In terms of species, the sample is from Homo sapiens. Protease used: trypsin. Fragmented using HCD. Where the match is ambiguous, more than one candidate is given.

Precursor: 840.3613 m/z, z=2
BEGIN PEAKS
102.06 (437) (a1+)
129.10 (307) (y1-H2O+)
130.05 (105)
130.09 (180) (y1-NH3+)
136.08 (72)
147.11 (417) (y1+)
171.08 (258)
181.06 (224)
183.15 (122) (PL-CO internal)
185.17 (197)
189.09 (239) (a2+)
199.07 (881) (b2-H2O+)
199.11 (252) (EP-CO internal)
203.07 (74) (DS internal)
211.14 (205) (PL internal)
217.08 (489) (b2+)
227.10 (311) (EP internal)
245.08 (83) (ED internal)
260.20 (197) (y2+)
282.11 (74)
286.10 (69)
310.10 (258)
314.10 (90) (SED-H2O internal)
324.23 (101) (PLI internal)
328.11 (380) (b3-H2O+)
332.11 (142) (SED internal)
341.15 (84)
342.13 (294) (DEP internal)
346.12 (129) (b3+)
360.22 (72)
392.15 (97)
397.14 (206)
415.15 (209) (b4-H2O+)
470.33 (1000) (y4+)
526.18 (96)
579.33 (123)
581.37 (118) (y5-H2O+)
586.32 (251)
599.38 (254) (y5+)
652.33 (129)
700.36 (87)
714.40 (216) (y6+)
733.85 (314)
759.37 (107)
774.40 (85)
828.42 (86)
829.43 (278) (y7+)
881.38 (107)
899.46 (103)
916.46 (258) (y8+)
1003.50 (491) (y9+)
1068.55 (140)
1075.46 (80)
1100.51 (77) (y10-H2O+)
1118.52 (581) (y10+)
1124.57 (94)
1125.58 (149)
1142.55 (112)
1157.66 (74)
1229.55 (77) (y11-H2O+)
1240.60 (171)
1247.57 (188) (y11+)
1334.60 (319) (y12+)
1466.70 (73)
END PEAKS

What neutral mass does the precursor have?
1678.708 Da, the result of (m/z minus 1.00728) times 2.

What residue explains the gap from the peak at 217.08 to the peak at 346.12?
Observed difference: 129.04. Matching residue: glutamate (E). Residue mass: 129.04.

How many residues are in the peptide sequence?
Residue count: 15.

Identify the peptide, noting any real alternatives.
ESESEDSSDDEPLIK
How sure: almost certain, 99%

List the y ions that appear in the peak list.
y1, y2, y4, y5, y6, y7, y8, y9, y10, y11 and y12.

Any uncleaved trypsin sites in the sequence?
No missed cleavages.